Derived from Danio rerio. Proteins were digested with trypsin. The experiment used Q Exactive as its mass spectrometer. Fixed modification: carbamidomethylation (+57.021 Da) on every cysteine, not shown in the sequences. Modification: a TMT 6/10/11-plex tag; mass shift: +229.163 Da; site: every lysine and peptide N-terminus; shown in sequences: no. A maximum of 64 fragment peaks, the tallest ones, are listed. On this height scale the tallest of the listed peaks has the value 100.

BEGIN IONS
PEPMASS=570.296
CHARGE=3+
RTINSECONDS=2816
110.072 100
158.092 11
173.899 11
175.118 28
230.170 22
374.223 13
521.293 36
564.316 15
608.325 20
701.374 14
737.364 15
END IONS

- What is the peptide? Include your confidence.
  GSFSETGIHEFLR
ID confidence: 99%

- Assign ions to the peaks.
  immonium H 110.072, y1-NH3 158.092, y1 175.118, cleaved tag 230.170, b2 374.223, b3 521.293, y4 564.316, b4 608.325, y5 701.374, b5 737.364

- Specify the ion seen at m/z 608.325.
  The ion at m/z 608.325 is b4, corresponding to the first 4 residues (GSFS), charge 1+.

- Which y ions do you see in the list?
  y1, y4 and y5.